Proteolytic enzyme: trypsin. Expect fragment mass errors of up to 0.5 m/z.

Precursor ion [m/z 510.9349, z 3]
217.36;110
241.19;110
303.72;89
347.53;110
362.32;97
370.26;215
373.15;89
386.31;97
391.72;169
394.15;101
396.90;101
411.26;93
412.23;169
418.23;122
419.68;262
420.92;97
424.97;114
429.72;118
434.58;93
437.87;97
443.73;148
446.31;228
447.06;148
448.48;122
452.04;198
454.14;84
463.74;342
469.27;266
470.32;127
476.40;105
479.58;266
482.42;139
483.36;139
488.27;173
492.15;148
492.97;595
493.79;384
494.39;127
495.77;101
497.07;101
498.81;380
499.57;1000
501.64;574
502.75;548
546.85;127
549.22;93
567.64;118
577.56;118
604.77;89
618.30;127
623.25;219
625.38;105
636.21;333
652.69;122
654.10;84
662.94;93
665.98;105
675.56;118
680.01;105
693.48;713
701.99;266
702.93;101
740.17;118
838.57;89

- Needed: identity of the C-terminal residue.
  Lysine, K.

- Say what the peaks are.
  y_6 693.48, b_9++ 463.74, b_12++ 636.21, y_4 469.27, b_8++ 419.68, b_7++ 370.26, b_11++ 567.64, b_6 625.38, y_7++ 396.90, b_8 838.57

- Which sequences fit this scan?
  RPISGNNVSHAHNK
Certainty: 0.99

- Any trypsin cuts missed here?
  None present.

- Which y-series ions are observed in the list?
  y4, y6 and y7.